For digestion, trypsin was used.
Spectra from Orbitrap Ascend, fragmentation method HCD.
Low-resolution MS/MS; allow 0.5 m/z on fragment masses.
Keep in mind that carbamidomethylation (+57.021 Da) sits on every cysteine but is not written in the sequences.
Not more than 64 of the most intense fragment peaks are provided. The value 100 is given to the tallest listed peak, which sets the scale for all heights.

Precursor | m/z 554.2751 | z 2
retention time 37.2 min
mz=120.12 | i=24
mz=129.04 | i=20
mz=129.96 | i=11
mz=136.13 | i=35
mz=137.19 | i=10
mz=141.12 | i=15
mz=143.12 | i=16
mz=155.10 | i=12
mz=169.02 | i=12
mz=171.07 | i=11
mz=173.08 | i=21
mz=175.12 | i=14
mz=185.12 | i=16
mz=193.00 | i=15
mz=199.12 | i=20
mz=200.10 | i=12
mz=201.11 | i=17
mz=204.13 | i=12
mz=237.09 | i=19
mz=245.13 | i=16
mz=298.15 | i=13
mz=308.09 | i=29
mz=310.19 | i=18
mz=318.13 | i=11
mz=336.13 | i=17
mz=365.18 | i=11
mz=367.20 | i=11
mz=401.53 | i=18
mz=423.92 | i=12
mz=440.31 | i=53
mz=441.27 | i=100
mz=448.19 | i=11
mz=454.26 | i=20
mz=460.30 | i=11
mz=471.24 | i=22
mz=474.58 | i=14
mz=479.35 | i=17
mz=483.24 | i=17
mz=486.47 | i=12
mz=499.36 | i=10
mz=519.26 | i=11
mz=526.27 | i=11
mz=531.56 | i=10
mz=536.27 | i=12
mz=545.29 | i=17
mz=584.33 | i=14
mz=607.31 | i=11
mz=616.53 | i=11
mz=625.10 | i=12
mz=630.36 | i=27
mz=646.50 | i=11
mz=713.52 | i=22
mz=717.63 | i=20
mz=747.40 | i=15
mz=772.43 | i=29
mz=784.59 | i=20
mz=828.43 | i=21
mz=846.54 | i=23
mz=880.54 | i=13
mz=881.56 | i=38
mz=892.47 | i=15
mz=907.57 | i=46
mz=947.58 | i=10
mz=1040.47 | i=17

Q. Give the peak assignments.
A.
m/z 907.57: y8
m/z 136.13: Imm-Y
m/z 630.36: y5
m/z 120.12: Imm-F
m/z 173.08: a2
m/z 454.26: y8++
m/z 483.24: y4
m/z 545.29: parent-H2O++
m/z 201.11: b2
m/z 185.12: y1
m/z 298.15: y2
m/z 625.10: b6
m/z 607.31: b6-H2O

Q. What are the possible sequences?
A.
- AEGGYFGQIR(+10.01), probability 99%

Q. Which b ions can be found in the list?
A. b2 and b6.

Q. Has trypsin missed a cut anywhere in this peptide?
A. No missed cleavages.

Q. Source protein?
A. THO complex subunit 2 (THOC2, Q8NI27), residues 711 to 720.